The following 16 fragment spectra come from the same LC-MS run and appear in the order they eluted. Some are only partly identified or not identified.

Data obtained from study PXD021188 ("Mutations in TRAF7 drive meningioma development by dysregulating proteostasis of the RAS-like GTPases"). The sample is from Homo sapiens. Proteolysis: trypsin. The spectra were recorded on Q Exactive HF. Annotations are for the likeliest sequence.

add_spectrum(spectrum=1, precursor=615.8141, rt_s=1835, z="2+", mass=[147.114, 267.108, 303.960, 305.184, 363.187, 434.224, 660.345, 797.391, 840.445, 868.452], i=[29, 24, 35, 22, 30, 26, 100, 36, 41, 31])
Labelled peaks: 147.114 [y1], 363.187 [y3], 434.224 [y4], 660.345 [b5], 797.391 [b6], 868.452 [b7], 840.445 [a7], 267.108 [EH internal]
Peptide: RQFVEHASEK
Match probability: 90%
Lower-ranked matches: n/a
Mass error: -1.3 ppm
Stretches of unproven order: R1-E5, S8-E9

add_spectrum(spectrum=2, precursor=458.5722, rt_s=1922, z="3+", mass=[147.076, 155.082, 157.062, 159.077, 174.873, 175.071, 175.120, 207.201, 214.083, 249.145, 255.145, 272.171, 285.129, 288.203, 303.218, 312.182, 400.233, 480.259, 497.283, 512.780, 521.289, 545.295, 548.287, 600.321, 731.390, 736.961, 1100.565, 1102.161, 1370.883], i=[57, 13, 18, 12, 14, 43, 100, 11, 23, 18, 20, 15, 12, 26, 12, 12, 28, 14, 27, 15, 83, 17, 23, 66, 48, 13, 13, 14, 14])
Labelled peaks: 175.120 [y1], 272.171 [y2], 400.233 [y4], 497.283 [y5], 249.145 [y5++], 731.390 [y7], 521.289 [y10++], 600.321 [y12++], 175.071 [b2], 255.145 [y2-NH3], 480.259 [y5-NH3], 512.780 [y10-NH3++], 157.062 [b2-H2O], 214.083 [b3-H2O], 147.076 [a2], 155.082 [PG internal], 159.077 [GT internal], 545.295 [PGRPH internal]
Peptide: SSGTPGRPHPGAPR
Match probability: 99%
Lower-ranked matches: n/a
Mass error: -0.9 ppm
Stretches of unproven order: G3-T4, P5-R7, P8-H9, G11-A12

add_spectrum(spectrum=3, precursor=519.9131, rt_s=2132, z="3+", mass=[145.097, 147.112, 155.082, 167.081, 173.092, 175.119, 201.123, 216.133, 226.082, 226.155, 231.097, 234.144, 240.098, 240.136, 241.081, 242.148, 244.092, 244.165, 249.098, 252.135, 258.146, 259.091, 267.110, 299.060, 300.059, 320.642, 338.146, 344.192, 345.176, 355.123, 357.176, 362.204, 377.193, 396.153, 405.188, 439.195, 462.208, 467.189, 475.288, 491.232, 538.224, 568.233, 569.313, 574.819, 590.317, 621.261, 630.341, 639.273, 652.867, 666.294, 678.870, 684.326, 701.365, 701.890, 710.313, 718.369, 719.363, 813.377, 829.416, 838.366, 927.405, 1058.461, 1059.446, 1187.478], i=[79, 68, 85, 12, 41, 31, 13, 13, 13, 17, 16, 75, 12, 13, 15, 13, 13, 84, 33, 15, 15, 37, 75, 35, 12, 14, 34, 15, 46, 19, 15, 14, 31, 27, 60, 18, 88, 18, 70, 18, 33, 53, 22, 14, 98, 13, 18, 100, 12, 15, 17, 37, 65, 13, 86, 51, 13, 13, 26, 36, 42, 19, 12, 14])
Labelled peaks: 147.112 [y1], 244.165 [y2], 569.313 [y5], 684.326 [y6], 813.377 [y7], 927.405 [y8], 1058.461 [y9], 1187.478 [y10], 226.155 [y2-H2O]
Peptide: IKEEMNEDHSTPK
Match probability: 90%
Lower-ranked matches: n/a
Mass error: +2.2 ppm
Stretches of unproven order: I1-E3, H9-T11

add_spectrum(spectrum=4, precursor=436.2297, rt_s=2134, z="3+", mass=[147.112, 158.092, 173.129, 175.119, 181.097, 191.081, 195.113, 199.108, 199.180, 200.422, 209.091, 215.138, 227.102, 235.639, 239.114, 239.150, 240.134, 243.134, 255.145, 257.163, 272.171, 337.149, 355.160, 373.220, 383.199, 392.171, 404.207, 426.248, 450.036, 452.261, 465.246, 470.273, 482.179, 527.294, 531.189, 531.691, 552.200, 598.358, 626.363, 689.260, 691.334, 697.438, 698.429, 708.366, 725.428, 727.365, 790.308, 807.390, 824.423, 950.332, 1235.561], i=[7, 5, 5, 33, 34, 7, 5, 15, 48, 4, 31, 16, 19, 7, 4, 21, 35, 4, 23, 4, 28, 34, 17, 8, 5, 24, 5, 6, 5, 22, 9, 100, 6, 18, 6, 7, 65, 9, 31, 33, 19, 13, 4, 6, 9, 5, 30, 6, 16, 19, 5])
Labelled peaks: 175.119 [y1], 272.171 [y2], 373.220 [y3], 470.273 [y4], 235.639 [y4++], 727.365 [y6], 824.423 [y7], 227.102 [b2], 355.160 [b3], 158.092 [y1-NH3], 255.145 [y2-NH3], 452.261 [y4-H2O], 807.390 [y7-NH3], 404.207 [y7-NH3++], 209.091 [b2-H2O], 337.149 [b3-H2O], 465.246 [b4-H2O], 691.334 [b6-H2O], 199.108 [a2], 708.366 [PQKPEQ internal]
Peptide: EPQKPEQPTPR
Match probability: 99%
Lower-ranked matches: n/a
Mass error: -0.3 ppm
Stretches of unproven order: E1-P2, E6-Q7

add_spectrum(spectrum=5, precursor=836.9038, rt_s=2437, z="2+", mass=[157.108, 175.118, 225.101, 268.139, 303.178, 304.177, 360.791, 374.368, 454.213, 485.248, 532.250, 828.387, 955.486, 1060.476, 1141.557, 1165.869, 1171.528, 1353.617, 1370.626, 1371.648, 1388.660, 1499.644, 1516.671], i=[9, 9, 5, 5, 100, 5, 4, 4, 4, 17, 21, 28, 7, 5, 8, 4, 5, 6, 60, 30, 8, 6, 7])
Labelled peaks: 175.118 [y1], 303.178 [y3], 532.250 [y6], 1388.660 [y15], 1516.671 [y16], 485.248 [b4], 955.486 [b9], 1141.557 [b11], 1370.626 [b14], 157.108 [y1-H2O], 1171.528 [y13-NH3], 1499.644 [y16-NH3], 268.139 [b2-NH3], 1353.617 [b14-NH3], 828.387 [p-NH3++]
Peptide: RQAEQLSAAGEGGDAGR
Match probability: 90%
Lower-ranked matches: n/a
Mass error: +0.3 ppm
Stretches of unproven order: A3-E4, Q5-A9, G10-E11, G12-D14, A15-G16

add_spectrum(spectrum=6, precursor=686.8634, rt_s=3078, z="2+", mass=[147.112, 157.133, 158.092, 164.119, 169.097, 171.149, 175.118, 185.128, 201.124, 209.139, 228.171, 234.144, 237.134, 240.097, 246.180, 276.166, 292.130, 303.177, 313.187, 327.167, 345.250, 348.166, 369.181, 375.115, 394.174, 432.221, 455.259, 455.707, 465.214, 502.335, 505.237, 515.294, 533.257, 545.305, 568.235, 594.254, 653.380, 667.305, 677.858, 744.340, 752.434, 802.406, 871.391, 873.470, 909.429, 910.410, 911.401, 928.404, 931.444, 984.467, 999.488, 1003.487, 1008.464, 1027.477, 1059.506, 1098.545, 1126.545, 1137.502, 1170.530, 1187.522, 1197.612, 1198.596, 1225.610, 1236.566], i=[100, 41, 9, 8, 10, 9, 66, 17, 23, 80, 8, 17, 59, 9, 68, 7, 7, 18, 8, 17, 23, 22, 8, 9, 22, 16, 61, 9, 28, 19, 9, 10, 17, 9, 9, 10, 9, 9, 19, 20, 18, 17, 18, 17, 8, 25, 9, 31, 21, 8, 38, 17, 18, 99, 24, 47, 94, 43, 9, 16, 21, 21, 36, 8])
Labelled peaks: 175.118 [y1], 276.166 [y2], 502.335 [y4], 873.470 [y7], 515.294 [y8++], 871.391 [b7], 984.467 [b8], 1198.596 [b10], 158.092 [y1-NH3], 201.124 [a2], 677.858 [p-H2O++]
Peptide: EVDRNQELLTR
Match probability: 90%
Lower-ranked matches: n/a
Mass error: +1.2 ppm
Stretches of unproven order: E1-D3, N5-E7
Probable second peptide in the scan: SGDDVRNPSVVVK (2+, m/z 686.36): 147.112 [y1], 246.180 [y2], 345.250 [y3], 375.115 [b4], 928.404 [b9], 1027.477 [b10], 1126.545 [b11], 1225.610 [b12]

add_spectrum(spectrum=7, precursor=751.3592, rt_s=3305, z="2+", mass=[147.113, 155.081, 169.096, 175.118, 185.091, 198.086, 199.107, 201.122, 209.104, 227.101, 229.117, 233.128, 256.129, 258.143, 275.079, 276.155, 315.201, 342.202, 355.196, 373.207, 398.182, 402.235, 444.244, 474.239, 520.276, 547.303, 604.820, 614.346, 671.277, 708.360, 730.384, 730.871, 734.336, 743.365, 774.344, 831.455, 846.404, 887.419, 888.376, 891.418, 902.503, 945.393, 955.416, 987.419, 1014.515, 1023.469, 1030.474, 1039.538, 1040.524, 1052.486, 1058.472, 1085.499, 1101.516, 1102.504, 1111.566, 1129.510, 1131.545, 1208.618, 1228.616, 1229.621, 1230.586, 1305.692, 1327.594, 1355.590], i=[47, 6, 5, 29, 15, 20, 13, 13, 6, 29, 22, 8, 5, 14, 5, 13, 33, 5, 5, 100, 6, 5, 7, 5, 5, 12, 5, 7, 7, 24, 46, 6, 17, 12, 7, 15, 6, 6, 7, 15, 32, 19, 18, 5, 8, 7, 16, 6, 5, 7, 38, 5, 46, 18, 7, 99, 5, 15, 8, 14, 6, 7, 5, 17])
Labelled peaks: 147.113 [y1], 276.155 [y2], 373.207 [y3], 444.244 [y4], 614.346 [y6], 1014.515 [y9], 1230.586 [y11], 185.091 [b2], 888.376 [b8], 945.393 [b9], 1058.472 [b10], 1129.510 [b11], 258.143 [y2-H2O], 355.196 [y3-H2O], 1030.474 [a10], 1101.516 [a11]
Peptide: [Acetyl]-AASDTERDGLAPEK
Match probability: 99%
Lower-ranked matches: n/a
Mass error: -1.2 ppm
Stretches of unproven order: A1-A2, D4-T5, E6-D8

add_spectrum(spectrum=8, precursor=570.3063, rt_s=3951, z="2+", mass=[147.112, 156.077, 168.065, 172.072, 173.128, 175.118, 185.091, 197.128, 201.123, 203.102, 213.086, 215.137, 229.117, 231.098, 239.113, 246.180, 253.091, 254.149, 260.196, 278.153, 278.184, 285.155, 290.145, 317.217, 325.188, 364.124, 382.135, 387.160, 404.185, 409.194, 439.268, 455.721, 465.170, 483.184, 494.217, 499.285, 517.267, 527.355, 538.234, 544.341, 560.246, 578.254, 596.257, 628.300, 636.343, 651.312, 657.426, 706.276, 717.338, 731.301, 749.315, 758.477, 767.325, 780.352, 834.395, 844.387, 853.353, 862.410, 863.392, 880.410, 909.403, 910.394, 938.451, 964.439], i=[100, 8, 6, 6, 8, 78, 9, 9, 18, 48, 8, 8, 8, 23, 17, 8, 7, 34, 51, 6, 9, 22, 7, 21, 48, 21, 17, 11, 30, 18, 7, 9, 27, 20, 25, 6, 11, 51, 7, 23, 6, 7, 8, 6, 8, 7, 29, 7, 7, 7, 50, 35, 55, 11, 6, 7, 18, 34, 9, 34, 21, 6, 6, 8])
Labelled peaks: 147.112 [y1], 260.196 [y2], 544.341 [y5], 657.426 [y6], 758.477 [y7], 382.135 [b3], 483.184 [b4], 596.257 [b5], 767.325 [b7], 880.410 [b8], 439.268 [y8-H2O++], 364.124 [b3-H2O], 465.170 [b4-H2O], 578.254 [b5-H2O], 749.315 [b7-H2O], 862.410 [b8-H2O], 863.392 [b8-NH3], 172.072 [GN internal], 197.128 [TL-H2O internal], 215.137 [TL internal], 239.113 [HT internal], 253.091 [DH internal], 285.155 [LGN internal]
Peptide: EDHTLGNIIK
Match probability: 99%
Lower-ranked matches: n/a
Mass error: -0.2 ppm
Stretches of unproven order: E1-H3, G6-N7

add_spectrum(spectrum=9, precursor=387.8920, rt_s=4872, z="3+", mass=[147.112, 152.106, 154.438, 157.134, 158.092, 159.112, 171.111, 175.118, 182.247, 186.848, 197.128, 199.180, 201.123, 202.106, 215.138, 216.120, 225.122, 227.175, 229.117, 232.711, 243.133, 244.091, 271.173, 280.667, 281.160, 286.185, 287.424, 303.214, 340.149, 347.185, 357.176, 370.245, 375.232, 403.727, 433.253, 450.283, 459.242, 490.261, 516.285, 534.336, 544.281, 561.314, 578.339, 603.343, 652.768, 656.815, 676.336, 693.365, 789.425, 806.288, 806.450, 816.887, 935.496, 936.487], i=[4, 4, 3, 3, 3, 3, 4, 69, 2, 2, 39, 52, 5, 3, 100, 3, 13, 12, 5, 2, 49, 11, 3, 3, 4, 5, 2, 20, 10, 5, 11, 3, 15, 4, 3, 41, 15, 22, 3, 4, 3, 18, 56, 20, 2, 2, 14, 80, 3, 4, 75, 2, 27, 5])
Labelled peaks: 147.112 [y1], 693.365 [y6], 347.185 [y6++], 806.450 [y7], 403.727 [y7++], 935.496 [y8], 227.175 [b2], 676.336 [y6-NH3], 789.425 [y7-NH3], 459.242 [y8-H2O++], 516.285 [y9-NH3++], 199.180 [a2]
Peptide: IIEIQSMSLK
Match probability: 75%
Lower-ranked matches: n/a

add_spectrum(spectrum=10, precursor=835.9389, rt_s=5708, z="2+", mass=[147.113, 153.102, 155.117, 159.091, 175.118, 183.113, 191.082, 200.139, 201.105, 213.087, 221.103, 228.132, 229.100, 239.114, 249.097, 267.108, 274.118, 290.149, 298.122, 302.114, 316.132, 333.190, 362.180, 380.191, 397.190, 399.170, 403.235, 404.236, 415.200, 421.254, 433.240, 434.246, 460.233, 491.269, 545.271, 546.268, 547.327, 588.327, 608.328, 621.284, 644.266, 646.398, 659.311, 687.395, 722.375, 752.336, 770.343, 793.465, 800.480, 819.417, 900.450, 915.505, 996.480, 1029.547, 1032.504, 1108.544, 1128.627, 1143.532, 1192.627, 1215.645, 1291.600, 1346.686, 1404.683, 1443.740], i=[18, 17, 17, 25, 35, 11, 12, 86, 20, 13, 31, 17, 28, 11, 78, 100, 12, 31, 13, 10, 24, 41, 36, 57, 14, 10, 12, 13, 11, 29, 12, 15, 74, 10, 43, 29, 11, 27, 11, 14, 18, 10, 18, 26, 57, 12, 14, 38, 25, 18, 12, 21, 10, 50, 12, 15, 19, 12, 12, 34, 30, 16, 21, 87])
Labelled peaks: 175.118 [y1], 460.233 [y4], 588.327 [y5], 687.395 [y6], 800.480 [y7], 915.505 [y8], 1029.547 [y9], 1128.627 [y10], 1215.645 [y11], 608.328 [y11++], 1346.686 [y12], 1443.740 [y13], 722.375 [y13++], 228.132 [b2], 200.139 [a2], 298.122 [PMS-H2O internal], 316.132 [PMS internal], 415.200 [PMSV internal], 644.266 [PMSVND internal]
Peptide: NIPMSVNDIVKPGMR
Match probability: 99%
Lower-ranked matches: n/a
Mass error: -0.7 ppm
Stretches of unproven order: N1-I2, P12-M14
Probable second peptide in the scan: EHIMQMLQNPDWK (2+, m/z 835.39): 147.113 [y1], 267.108 [b2], 333.190 [y2], 380.191 [b3], 545.271 [y4], 659.311 [y5], 900.450 [y7]

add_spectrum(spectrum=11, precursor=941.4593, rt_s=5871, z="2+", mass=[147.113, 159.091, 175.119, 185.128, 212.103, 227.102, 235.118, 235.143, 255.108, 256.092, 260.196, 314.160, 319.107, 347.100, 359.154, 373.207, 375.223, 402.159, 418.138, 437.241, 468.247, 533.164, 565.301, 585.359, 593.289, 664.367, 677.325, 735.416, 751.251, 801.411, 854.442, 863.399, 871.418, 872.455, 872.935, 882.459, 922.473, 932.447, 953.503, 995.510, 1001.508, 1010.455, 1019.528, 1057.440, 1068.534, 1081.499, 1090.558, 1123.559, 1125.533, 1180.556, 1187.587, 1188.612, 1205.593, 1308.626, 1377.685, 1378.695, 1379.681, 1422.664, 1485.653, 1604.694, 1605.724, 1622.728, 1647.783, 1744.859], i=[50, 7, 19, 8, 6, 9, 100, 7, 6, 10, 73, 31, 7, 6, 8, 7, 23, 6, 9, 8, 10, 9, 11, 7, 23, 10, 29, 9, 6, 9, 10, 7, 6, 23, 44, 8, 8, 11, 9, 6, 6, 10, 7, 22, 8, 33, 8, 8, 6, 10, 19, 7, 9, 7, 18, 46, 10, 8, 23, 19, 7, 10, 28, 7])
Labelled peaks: 147.113 [y1], 260.196 [y2], 375.223 [y3], 677.325 [y6], 863.399 [y8], 1010.455 [y9], 1081.499 [y10], 1180.556 [y11], 1308.626 [y12], 1647.783 [y15], 1744.859 [y16], 872.935 [y16++], 235.118 [b2], 801.411 [b7], 872.455 [b8], 1019.528 [b9], 1090.558 [b10], 1205.593 [b11], 1622.728 [b15], 314.160 [b3-H2O], 854.442 [b8-H2O], 1001.508 [b9-H2O], 1187.587 [b11-H2O], 1604.694 [b15-H2O], 1605.724 [b15-NH3], 932.447 [p-H2O++], 227.102 [PE internal], 347.100 [ADC[Carbamidomethyl] internal], 418.138 [ADC[Carbamidomethyl]A internal], 437.241 [PPEL internal], 468.247 [PELQ internal], 664.367 [PPELQV internal]
Peptide: HPPELQVAFADC[Carbamidomethyl]AADIK
Match probability: 99%
Lower-ranked matches: n/a
Mass error: -2.7 ppm
Stretches of unproven order: P3-L5, C12-A14

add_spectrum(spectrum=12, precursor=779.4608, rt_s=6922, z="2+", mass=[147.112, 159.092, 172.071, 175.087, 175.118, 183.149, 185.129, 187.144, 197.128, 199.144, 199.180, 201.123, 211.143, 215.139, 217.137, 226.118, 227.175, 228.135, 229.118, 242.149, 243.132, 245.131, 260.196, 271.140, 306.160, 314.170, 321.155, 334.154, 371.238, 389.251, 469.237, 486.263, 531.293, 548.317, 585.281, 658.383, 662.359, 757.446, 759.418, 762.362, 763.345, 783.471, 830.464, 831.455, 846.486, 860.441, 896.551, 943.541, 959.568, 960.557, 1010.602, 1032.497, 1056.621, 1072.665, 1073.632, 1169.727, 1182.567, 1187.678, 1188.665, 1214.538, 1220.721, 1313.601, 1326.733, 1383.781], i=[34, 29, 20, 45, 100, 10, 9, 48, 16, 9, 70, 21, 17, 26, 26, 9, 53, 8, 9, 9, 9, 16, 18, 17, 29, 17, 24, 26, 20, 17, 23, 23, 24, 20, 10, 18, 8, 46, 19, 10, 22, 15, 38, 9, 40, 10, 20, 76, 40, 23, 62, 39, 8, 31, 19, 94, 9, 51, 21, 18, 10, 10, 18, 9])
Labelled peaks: 175.118 [y1], 548.317 [y4], 662.359 [y5], 846.486 [y7], 959.568 [y8], 1072.665 [y9], 1187.678 [y10], 215.139 [b2], 371.238 [b3], 486.263 [b4], 783.471 [b7], 896.551 [b8], 1010.602 [b9], 1220.721 [b11], 1383.781 [b12], 321.155 [y2-NH3], 531.293 [y4-NH3], 1326.733 [y11-NH3], 197.128 [b2-H2O], 469.237 [b4-NH3], 187.144 [a2]
Peptide: TIRDIIALNPLYR
Match probability: 99%
Lower-ranked matches: n/a
Mass error: +2.0 ppm
Stretches of unproven order: T1-I2, P10-L11

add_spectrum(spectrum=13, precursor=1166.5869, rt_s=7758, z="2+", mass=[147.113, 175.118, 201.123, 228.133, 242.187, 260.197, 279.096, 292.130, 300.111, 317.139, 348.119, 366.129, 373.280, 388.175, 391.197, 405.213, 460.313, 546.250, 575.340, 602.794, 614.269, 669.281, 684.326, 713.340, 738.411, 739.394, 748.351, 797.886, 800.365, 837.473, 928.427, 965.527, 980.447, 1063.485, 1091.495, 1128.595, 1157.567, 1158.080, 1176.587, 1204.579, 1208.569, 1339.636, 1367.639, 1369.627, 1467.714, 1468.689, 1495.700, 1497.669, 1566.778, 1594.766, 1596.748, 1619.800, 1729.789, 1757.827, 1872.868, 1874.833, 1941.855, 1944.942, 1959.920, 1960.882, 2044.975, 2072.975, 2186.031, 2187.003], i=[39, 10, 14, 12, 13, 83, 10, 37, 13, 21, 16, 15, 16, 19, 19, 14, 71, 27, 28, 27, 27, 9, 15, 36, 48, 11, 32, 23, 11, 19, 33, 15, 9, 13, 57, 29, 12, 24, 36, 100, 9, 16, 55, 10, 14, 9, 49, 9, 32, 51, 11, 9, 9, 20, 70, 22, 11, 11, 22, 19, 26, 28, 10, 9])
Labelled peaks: 147.113 [y1], 260.197 [y2], 373.280 [y3], 460.313 [y4], 575.340 [y5], 738.411 [y6], 837.473 [y7], 965.527 [y8], 1128.595 [y9], 317.139 [b2], 388.175 [b3], 614.269 [b5], 713.340 [b6], 800.365 [b7], 928.427 [b8], 1091.495 [b9], 546.250 [b9++], 1204.579 [b10], 602.794 [b10++], 1367.639 [b11], 684.326 [b11++], 1495.700 [b12], 748.351 [b12++], 1594.766 [b13], 797.886 [b13++], 1757.827 [b14], 1872.868 [b15], 980.447 [b16++], 2072.975 [b17], 242.187 [y2-H2O], 300.111 [b2-NH3], 1176.587 [a10], 1566.778 [a13], 2044.975 [a17], 1157.567 [p-H2O++], 1158.080 [p-NH3++], 201.123 [SI internal], 228.133 [QV internal], 279.096 [YD internal], 292.130 [QY internal], 348.119 [YDS-H2O internal], 366.129 [YDS internal], 391.197 [YQV internal], 405.213 [QYI internal]
Peptide: C[Carbamidomethyl]RAPEVSQYIYQVYDSILK
Match probability: 99%
Lower-ranked matches: n/a
Mass error: +1.0 ppm
Stretches of unproven order: C1-R2, P4-E5

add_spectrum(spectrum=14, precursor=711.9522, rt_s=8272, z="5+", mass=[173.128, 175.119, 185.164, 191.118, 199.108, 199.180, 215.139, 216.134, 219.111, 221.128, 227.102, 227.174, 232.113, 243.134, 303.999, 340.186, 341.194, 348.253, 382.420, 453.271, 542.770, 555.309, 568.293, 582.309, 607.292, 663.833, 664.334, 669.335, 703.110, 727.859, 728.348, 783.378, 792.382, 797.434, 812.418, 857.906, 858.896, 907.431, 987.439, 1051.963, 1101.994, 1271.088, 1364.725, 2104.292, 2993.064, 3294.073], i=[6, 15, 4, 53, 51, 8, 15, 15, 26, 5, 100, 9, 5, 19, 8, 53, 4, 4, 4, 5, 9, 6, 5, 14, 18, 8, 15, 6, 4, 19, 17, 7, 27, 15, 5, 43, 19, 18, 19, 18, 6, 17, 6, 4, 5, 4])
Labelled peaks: 175.119 [y1], 542.770 [y8++], 607.292 [y9++], 663.833 [y10++], 727.859 [y11++], 792.382 [y12++], 857.906 [y13++], 907.431 [y14++], 987.439 [y15++], 1051.963 [y16++], 1271.088 [y20++], 219.111 [b2], 783.378 [y12-H2O++], 191.118 [a2], 340.186 [PEL internal], 453.271 [PELL internal], 568.293 [PEIVE internal], 582.309 [PELLE internal]
Peptide: FAPELLESKPEIVEC[Carbamidomethyl]VMEQLEHMEENLRR
Match probability: 90%
Lower-ranked matches: n/a
Mass error: +1.1 ppm
Stretches of unproven order: F1-A2, P3-K9, P10-V13, H22-R28

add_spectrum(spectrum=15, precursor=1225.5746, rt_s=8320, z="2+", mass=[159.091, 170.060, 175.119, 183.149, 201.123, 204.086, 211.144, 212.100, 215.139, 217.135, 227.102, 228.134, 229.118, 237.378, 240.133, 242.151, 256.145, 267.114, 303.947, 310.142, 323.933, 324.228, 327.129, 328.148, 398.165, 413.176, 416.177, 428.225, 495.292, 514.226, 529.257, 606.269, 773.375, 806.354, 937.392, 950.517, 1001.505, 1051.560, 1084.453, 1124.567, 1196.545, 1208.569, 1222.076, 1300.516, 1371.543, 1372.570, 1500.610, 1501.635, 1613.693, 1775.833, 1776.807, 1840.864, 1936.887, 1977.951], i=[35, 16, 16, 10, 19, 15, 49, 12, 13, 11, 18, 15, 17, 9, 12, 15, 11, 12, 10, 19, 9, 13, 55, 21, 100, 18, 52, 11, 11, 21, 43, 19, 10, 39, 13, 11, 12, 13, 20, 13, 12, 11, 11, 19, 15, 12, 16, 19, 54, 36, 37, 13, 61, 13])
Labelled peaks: 606.269 [y5], 806.354 [y7], 937.392 [y8], 1084.453 [y9], 1300.516 [y11], 1371.543 [y12], 1500.610 [y13], 1613.693 [y14], 1936.887 [y17], 413.176 [b3], 514.226 [b4], 950.517 [b8], 256.145 [a2], 324.228 [PLL internal], 328.148 [PET internal], 159.091 [immonium W]
Peptide: WPETPLLLEASEFMAEESNEK
Match probability: 90%
Lower-ranked matches: n/a
Mass error: -0.5 ppm
Stretches of unproven order: W1-E3, P5-L7, S11-E12, A15-E16, E17-K21

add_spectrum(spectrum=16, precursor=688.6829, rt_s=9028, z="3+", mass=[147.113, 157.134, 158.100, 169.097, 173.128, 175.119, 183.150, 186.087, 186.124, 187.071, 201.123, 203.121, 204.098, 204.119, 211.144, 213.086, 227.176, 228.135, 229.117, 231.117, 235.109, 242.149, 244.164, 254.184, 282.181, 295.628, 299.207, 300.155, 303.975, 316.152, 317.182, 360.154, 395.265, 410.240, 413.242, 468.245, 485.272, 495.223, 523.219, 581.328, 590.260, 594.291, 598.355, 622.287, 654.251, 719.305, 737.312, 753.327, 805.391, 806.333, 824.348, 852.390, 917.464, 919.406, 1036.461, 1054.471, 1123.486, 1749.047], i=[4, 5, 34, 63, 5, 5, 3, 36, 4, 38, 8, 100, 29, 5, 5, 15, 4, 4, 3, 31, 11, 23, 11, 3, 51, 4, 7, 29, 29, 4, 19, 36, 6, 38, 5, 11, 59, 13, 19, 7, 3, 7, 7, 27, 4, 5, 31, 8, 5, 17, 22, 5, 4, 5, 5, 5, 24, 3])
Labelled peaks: 204.098 [y2], 317.182 [y3], 485.272 [y5], 598.355 [y6], 231.117 [b2], 590.260 [b5], 753.327 [b6], 852.390 [b7], 186.087 [y2-H2O], 187.071 [y2-NH3], 300.155 [y3-NH3], 468.245 [y5-NH3], 581.328 [y6-NH3], 203.121 [a2], 282.181 [LPA internal], 316.152 [DSI internal], 360.154 [PDF internal], 395.265 [LLPA internal], 410.240 [PALQ internal], 413.242 [IADL internal], 523.219 [PDFY internal], 622.287 [PDFYV internal], 737.312 [PDFYVD internal]
Peptide: MVPDFYVDSIADLLPALQG
Match probability: 99%
Lower-ranked matches: n/a
Mass error: -0.8 ppm
Stretches of unproven order: M1-V2, P3-F5, D8-L13, P15-A16, Q18-G19